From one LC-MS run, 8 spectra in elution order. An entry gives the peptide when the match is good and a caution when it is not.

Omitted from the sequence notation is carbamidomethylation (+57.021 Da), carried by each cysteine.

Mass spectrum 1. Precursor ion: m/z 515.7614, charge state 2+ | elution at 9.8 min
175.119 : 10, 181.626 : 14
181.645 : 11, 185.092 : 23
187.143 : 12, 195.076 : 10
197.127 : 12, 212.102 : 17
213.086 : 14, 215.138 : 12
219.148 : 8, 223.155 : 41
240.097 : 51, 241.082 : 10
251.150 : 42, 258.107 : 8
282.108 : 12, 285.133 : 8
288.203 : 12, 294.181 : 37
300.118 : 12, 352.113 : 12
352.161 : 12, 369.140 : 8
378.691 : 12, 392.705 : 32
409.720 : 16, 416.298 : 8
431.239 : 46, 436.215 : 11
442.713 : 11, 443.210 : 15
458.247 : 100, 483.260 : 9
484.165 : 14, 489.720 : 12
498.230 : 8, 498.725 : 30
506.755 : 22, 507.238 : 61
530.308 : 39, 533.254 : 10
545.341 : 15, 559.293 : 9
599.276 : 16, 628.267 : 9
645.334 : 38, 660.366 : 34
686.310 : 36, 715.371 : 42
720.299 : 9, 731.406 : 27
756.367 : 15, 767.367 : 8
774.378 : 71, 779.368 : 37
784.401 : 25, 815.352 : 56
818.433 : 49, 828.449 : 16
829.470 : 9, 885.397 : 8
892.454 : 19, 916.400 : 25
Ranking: {"DPSADELRK": 0.99}
Theoretical neutral mass: 1029.5091 Da
Labelled peaks: 185.092 a2; 195.076 b2-H2O; 213.086 b2; 282.108 b3-H2O; 300.118 b3; 409.720 y7 2+; 416.298 y3; 442.713 b8 2+; 458.247 y8 2+; 506.755 p-H2O 2+; 545.341 y4; 660.366 y5; 731.406 y6; 818.433 y7

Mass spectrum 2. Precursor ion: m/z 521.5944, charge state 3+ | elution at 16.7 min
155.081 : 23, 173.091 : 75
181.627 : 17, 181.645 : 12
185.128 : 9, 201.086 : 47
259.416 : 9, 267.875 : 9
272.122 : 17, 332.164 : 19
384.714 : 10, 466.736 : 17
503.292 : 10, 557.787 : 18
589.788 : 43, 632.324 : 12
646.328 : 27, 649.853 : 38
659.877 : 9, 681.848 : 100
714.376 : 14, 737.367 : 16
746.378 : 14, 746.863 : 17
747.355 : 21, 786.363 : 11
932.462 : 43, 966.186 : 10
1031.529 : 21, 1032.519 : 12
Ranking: {"AEALM[+15.9949]VGKDEEQVK": 0.99}
Theoretical neutral mass: 1561.7658 Da
From protein: Glucose-6-phosphate isomerase (PGI1, P12709)
Labelled peaks: 173.091 a2; 185.128 internal-AL; 201.086 b2; 272.122 b3; 332.164 internal-ALM[+15.9949]; 466.736 y8 2+; 503.292 y4; 557.787 y10-CH4SO 2+; 589.788 y10 2+; 632.324 y5; 646.328 y11 2+; 649.853 y12-CH4SO 2+; 681.848 y12 2+; 737.367 y13-H2O 2+; 746.378 y13 2+; 747.355 y6; 932.462 y8; 1031.529 y9

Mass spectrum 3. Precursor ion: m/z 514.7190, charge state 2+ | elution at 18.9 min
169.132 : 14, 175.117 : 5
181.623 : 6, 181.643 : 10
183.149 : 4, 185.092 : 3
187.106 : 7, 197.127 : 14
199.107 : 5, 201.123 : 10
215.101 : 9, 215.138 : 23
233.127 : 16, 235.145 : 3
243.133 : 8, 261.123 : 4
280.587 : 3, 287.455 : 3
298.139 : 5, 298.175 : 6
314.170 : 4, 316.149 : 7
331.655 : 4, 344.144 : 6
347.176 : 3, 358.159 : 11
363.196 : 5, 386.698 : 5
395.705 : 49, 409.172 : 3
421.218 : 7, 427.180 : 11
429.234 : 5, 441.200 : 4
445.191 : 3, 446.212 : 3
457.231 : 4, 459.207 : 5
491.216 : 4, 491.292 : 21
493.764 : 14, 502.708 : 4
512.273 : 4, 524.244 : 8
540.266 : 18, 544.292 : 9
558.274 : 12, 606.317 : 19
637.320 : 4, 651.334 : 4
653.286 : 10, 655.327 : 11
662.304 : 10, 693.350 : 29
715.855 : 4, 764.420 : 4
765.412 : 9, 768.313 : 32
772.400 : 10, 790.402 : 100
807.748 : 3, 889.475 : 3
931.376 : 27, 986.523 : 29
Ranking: {"PYDEFSDR": 0.85}
Theoretical neutral mass: 1027.4247 Da
From protein: ATP-dependent bile acid permease (YBT1, P32386)
Labelled peaks: 175.117 y1; 233.127 a2; 261.123 b2; 524.244 y4; 653.286 y5; 768.313 y6; 931.376 y7

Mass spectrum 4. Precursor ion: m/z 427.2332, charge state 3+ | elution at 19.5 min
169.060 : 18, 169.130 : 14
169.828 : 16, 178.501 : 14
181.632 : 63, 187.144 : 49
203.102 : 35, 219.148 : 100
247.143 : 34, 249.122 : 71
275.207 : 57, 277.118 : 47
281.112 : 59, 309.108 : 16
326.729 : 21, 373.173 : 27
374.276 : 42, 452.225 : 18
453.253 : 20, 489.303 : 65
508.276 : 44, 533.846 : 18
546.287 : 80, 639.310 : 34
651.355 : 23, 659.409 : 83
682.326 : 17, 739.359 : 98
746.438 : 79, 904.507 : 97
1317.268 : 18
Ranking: {"VFEGTSGIDVKK": 0.99}
Theoretical neutral mass: 1278.6820 Da
From protein: V-type proton ATPase subunit B (VMA2, P16140)
Labelled peaks: 219.148 a2; 247.143 b2; 249.122 internal-FE-CO; 275.207 y2; 277.118 internal-FE; 373.173 internal-SGID; 374.276 y3; 489.303 y4; 508.276 y10-H2O 2+; 659.409 y6; 746.438 y7; 904.507 y9

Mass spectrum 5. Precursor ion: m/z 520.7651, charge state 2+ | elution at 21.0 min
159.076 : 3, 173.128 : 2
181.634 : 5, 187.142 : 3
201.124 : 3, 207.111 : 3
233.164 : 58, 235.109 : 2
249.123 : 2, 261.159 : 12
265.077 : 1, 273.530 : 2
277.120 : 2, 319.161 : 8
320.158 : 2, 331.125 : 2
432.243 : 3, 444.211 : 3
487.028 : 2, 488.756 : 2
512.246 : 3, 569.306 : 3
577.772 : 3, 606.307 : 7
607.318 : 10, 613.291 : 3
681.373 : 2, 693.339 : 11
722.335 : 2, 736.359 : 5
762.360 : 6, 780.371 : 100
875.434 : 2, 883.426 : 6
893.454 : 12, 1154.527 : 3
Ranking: {"FLSSSSIGDK": 0.99}
Theoretical neutral mass: 1039.5186 Da
From protein: Uncharacterized transporter YBR287W (YBR287W, P38355)
Labelled peaks: 173.128 internal-LS-CO; 201.124 internal-LS; 233.164 a2; 261.159 b2; 319.161 y3; 432.243 y4; 512.246 p-NH3 2+; 606.307 y6; 693.339 y7; 762.360 y8-H2O; 780.371 y8; 893.454 y9

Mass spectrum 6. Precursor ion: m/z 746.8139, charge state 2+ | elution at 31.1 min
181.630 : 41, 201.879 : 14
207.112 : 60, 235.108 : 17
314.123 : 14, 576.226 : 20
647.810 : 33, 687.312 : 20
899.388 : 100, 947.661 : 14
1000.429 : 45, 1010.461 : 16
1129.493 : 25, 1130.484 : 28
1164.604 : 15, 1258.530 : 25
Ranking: {"SFEETPDYEGYR": 0.90}
Theoretical neutral mass: 1491.6154 Da
From protein: Casein kinase I homolog 2 (YCK2, P23292)
Labelled peaks: 207.112 a2; 235.108 b2; 576.226 b5-H2O; 687.312 y5; 899.388 y7; 1000.429 y8; 1129.493 y9; 1258.530 y10

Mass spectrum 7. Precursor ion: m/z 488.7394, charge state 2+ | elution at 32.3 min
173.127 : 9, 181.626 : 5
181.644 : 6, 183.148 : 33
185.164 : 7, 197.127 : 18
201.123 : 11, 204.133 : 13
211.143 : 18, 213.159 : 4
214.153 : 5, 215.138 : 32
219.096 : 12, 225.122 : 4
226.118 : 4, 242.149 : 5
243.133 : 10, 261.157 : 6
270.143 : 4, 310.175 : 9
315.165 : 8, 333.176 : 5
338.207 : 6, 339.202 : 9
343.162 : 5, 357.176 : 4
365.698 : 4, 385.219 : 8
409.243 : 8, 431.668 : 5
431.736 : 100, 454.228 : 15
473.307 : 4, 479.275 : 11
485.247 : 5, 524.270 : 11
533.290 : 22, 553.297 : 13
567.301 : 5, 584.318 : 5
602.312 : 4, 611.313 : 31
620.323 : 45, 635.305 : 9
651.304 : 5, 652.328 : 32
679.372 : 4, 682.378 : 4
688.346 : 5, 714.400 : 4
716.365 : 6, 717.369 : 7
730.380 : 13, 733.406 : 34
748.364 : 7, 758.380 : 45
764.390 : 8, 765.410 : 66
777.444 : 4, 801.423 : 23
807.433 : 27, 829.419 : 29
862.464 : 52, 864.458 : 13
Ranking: {"DLRPEFAE": 0.95}
Theoretical neutral mass: 975.4662 Da
From protein: V-type proton ATPase subunit e (VMA9, Q3E7B6)
Labelled peaks: 201.123 a2; 219.096 y2; 385.219 b3; 611.313 b5; 748.364 y6; 758.380 b6; 801.423 a7; 829.419 b7

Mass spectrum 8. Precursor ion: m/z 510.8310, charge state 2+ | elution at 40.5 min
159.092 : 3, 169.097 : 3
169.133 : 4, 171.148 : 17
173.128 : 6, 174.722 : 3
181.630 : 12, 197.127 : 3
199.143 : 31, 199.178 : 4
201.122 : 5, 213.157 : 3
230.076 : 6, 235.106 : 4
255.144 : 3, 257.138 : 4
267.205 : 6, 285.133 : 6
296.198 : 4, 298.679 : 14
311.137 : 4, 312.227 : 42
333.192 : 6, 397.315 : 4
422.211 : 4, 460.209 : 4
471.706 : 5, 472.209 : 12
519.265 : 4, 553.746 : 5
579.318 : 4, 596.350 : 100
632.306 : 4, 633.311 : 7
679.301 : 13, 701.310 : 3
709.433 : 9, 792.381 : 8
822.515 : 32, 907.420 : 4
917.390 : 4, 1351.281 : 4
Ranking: {"VVLIPAGVPR": 0.70}
Labelled peaks: 169.097 internal-PA; 169.133 internal-VP-CO; 171.148 a2; 197.127 internal-VP; 199.143 b2; 213.157 internal-VL; 255.144 y2-NH3; 298.679 y6 2+; 312.227 b3; 579.318 y6-NH3; 596.350 y6; 709.433 y7; 822.515 y8

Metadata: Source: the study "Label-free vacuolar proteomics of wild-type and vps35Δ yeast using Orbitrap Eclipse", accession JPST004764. The sample under study is from Saccharomyces cerevisiae. The study asks which proteins, especially retromer cargoes, accumulate in the vacuole when the retromer subunit Vps35 is missing. Vacuoles were isolated from wild-type and vps35 deletion budding yeast grown to stationary phase and compared by label-free proteomics. Sample details: strain: BY4741; material: isolated vacuoles; genotype: wild type; time: stationary phase. Cleavage enzyme: trypsin. Instrument: Orbitrap Eclipse; fragmentation: HCD.